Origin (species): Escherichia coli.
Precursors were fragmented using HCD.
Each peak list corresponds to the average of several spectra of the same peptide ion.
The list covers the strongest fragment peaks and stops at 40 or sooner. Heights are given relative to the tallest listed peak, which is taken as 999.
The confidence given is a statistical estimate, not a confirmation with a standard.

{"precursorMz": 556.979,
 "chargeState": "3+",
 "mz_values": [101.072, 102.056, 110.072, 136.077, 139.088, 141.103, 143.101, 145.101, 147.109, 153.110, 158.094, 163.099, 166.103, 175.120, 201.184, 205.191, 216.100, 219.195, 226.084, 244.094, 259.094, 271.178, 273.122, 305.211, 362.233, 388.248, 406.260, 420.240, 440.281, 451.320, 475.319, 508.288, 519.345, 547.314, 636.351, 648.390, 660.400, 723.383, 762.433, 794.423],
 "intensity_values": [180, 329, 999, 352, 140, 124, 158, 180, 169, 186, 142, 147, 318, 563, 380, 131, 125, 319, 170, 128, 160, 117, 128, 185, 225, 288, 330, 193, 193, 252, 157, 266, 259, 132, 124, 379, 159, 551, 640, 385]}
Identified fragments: y1+ = 175.120; y4+ = 508.288; y5+ = 636.351; y6+ = 723.383; y7+ = 794.423; b1+ = 406.260; b2+ = 519.345; b3+ = 648.390; b4+ = 762.433; y1-NH3+ = 158.094; y2-NH3+ = 271.178; int(SQG) = 273.122; imm Q = 101.072; imm E = 102.056; imm Y = 136.077; whole tag = 305.211
Leading candidate: [iTRAQ8plex]-TLENLASQGYIR
How sure: secure, 99%
Formula: C66[13C]7H121N20[15N]O23
Cleavages seen: 9 of 11